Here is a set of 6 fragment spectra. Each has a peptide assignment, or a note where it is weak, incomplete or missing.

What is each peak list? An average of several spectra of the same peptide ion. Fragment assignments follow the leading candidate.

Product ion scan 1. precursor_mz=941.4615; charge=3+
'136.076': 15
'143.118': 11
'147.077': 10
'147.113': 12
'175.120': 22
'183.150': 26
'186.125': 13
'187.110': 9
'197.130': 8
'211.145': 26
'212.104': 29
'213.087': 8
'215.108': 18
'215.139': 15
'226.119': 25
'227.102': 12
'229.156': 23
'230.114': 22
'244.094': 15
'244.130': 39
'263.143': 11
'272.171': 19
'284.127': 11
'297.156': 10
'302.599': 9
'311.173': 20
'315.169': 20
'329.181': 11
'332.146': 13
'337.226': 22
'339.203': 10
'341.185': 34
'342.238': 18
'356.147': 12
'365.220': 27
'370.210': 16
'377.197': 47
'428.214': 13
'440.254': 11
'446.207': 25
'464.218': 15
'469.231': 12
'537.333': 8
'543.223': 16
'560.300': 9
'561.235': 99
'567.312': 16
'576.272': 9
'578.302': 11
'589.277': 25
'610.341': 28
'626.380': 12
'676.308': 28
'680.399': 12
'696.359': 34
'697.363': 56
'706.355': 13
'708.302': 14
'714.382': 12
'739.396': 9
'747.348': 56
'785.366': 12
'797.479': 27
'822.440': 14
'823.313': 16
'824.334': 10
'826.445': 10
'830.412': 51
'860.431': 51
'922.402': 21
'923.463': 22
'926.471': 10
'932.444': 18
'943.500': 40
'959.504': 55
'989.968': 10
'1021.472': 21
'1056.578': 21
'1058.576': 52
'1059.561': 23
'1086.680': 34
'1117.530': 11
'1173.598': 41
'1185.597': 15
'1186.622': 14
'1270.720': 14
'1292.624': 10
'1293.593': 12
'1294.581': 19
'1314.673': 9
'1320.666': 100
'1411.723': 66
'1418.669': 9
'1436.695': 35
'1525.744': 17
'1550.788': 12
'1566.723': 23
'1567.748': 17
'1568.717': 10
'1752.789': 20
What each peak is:
* 175.120 = y1
* 377.197 = y3
* 589.277 = y5
* 676.308 = y6
* 747.348 = y7
* 860.431 = y8
* 959.504 = y9
* 1058.576 = y10
* 1173.598 = y11
* 1320.666 = y12
* 932.444 = b16²⁺
* 578.302 = y11-H2O²⁺
* 284.127 = int PDA
* 297.156 = int KGE-H2O
* 315.169 = int KGE
* 1059.561 = y10 13C
Ranked matches:
* EDLAEQIKKGEM[Oxidation]NFDVVIASPDAMR (90%)
Mods: oxidation on M12
Intensity explained: 26%
Bonds covered: 10 of 24

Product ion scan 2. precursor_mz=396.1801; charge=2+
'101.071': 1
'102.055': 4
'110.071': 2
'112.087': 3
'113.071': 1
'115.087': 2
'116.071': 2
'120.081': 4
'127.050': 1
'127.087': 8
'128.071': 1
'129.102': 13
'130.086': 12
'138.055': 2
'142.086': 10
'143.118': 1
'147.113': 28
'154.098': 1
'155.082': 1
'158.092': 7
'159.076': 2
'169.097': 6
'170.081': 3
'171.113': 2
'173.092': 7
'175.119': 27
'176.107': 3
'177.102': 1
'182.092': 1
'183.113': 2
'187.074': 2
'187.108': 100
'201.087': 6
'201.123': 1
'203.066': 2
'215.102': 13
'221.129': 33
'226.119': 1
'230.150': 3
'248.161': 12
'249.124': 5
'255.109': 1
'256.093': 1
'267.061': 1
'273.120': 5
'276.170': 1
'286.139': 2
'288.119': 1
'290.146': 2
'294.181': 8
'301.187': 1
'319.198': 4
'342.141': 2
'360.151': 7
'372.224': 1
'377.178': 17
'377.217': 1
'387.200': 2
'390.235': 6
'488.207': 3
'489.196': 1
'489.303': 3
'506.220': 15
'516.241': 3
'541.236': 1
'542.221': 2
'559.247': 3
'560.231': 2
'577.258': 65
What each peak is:
* 175.119 = y1
* 290.146 = y2
* 377.178 = y3
* 506.220 = y4
* 577.258 = y5
* 215.102 = b2
* 286.139 = b3
* 158.092 = y1-NH3
* 273.120 = y2-NH3
* 360.151 = y3-NH3
* 488.207 = y4-H2O
* 489.196 = y4-NH3
* 559.247 = y5-H2O
* 560.231 = y5-NH3
* 187.108 = a2
* 143.118 = int VA-CO
* 171.113 = int VA
* 173.092 = int AE-CO
* 201.087 = int AE
* 203.066 = int SD
* 288.119 = int AES
* 102.055 = imm E
* 112.087 = imm R-NH3
Ranked matches:
* DVAESDR (99%)
Mods: none
Intensity explained: 60%
Bonds covered: 5 of 6
Protein's organism: Escherichia coli

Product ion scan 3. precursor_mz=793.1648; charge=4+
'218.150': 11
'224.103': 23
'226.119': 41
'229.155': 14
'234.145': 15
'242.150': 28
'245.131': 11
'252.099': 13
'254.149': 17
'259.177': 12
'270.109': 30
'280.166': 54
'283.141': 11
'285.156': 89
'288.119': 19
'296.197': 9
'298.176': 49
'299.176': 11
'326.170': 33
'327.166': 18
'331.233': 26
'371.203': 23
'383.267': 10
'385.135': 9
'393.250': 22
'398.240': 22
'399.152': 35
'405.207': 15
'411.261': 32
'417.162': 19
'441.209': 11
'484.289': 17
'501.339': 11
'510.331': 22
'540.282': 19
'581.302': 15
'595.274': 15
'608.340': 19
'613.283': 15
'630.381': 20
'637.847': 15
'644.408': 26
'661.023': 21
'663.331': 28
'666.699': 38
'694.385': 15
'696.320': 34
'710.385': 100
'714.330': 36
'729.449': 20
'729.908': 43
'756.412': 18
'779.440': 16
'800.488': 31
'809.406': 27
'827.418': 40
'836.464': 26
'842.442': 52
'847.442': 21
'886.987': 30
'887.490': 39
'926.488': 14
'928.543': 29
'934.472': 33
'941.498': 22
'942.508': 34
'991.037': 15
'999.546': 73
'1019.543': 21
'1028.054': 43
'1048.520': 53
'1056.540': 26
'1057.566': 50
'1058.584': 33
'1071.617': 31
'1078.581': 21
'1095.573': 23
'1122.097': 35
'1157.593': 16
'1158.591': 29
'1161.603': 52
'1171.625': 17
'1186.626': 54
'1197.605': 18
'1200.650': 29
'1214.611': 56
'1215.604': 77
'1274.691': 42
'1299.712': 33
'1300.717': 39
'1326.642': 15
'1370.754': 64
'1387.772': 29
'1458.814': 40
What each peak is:
* 234.145 = y2
* 371.203 = y3
* 484.289 = y4
* 710.385 = y6
* 847.442 = y7
* 934.472 = y8
* 1048.520 = y9
* 1161.603 = y10
* 581.302 = y10²⁺
* 1274.691 = y11
* 637.847 = y11²⁺
* 1387.772 = y12
* 694.385 = y12²⁺
* 1458.814 = y13
* 729.908 = y13²⁺
* 779.440 = y14²⁺
* 887.490 = y16²⁺
* 288.119 = b3
* 417.162 = b4
* 613.283 = b6
* 714.330 = b7
* 827.418 = b8
* 926.488 = b9
* 1370.754 = y12-NH3
* 942.508 = y17-H2O²⁺
* 991.037 = y18-H2O²⁺
* 1019.543 = y19-H2O²⁺
* 270.109 = b3-H2O
* 399.152 = b4-H2O
* 595.274 = b6-H2O
* 696.320 = b7-H2O
* 809.406 = b8-H2O
* 280.166 = int PVT-H2O
* 283.141 = int GPQ
* 298.176 = int PVT
* 326.170 = int EPV
* 327.166 = int PQT
* 411.261 = int PVTI
* 510.331 = int PVTIV
* 299.176 = int PVT 13C
Ranked matches:
* ESAEPVTIVSTGPQTN[Deamidated]VALLLNSHPELHSK (95%)
Mods: deamidation on N16
Intensity explained: 45%
Bonds covered: 19 of 29
Protein's organism: Escherichia coli

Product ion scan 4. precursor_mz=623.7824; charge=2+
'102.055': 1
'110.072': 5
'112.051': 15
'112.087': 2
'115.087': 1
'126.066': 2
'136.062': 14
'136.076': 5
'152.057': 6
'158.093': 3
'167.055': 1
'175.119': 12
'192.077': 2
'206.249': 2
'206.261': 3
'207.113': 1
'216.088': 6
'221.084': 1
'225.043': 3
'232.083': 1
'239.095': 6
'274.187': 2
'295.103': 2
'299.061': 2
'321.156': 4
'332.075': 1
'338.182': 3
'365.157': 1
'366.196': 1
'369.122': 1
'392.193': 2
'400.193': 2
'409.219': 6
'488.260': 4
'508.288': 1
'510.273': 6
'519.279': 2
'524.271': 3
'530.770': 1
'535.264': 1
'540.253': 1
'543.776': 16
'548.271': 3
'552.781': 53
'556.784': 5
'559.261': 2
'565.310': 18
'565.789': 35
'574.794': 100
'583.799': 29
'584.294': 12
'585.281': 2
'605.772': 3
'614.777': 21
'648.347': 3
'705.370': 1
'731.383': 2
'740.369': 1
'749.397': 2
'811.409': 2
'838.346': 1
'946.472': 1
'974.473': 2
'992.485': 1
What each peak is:
* 175.119 = y1
* 338.182 = y2
* 409.219 = y3
* 508.288 = y4
* 565.310 = y5
* 559.261 = y10²⁺
* 400.193 = b4
* 838.346 = b8
* 158.093 = y1-NH3
* 321.156 = y2-NH3
* 392.193 = y3-NH3
* 648.347 = y6-H3PO4
* 749.397 = y7-H3PO4
* 510.273 = y10-H3PO4²⁺
* 740.369 = b8-H3PO4
* 811.409 = b9-H3PO4
* 974.473 = b10-H3PO4
* 102.055 = a1
* 574.794 = precursor-H3PO4²⁺
* 614.777 = precursor-H2O²⁺
* 112.087 = imm R-NH3
* 136.076 = imm Y
Ranked matches:
* EGGRTT[Phospho]GVAYR (75%)
* EGGRT[Phospho]TGVAYR (20%)
Protein's organism: Escherichia coli

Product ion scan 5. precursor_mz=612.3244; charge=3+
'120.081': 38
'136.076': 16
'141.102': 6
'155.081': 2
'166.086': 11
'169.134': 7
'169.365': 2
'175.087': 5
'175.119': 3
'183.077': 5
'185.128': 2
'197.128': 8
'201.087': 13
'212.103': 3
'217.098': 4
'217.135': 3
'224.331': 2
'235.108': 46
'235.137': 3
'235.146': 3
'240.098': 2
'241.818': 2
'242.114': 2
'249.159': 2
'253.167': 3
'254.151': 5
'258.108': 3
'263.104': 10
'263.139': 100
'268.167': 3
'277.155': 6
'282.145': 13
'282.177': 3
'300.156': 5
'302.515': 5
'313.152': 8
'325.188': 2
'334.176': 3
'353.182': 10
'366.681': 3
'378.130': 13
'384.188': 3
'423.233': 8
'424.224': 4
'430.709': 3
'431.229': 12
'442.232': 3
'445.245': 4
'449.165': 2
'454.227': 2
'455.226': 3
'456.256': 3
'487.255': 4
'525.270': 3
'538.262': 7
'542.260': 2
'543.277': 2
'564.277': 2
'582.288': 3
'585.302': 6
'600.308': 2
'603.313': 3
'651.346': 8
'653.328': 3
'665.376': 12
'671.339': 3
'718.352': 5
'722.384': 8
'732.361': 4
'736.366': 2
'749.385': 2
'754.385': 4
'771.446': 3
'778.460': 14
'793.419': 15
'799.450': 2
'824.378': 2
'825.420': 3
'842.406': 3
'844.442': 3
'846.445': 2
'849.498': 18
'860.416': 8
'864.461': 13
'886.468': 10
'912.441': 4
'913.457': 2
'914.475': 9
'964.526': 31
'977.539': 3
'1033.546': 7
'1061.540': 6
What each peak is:
* 166.086 = y1
* 263.139 = y2
* 334.176 = y3
* 431.229 = y4
* 201.087 = b2
* 300.156 = b3
* 442.232 = b5
* 543.277 = b6
* 671.339 = b8
* 183.077 = b2-H2O
* 282.145 = b3-H2O
* 353.182 = b4-H2O
* 424.224 = b5-H2O
* 525.270 = b6-H2O
* 582.288 = b7-H2O
* 653.328 = b8-H2O
* 825.420 = b10-H2O
* 912.441 = b11-H2O
* 268.167 = int VPA
* 120.081 = imm F
* 136.076 = imm Y
* 913.457 = b11-H2O 13C
Ranked matches:
* EAVAATGATASVIYVPAPF (99%)
Mods: none
Intensity explained: 38%
Bonds covered: 9 of 18
Protein's organism: Escherichia coli

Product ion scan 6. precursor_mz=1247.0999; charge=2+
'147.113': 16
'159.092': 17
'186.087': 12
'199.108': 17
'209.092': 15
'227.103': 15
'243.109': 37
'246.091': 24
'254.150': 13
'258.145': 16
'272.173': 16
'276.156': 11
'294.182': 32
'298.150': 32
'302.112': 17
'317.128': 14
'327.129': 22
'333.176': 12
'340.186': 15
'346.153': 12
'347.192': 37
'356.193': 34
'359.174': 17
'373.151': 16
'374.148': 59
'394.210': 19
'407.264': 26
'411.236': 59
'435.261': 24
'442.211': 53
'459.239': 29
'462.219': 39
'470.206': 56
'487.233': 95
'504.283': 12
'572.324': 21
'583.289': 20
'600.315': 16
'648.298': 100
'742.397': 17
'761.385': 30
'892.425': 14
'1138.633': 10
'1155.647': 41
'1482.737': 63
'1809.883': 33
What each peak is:
* 147.113 = y1
* 276.156 = y2
* 333.176 = y3
* 1155.647 = y11
* 1482.737 = y14
* 1809.883 = y17
* 227.103 = b2
* 340.186 = b3
* 258.145 = y2-H2O
* 1138.633 = y11-NH3
* 209.092 = b2-H2O
* 435.261 = b4-H2O
* 199.108 = a2
* 356.193 = int AVQG
* 442.211 = int LC[Carbamidomethyl]AP
Ranked matches:
* EPILC[Carbamidomethyl]APN[Deamidated]DPDDARPLSAVQGEK (90%)
Mods: carbamidomethylation on C5 and deamidation on N8
Intensity explained: 29%
Bonds covered: 8 of 22
Protein's organism: Escherichia coli

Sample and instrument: Species sampled: Escherichia coli. Ions fragmented via HCD.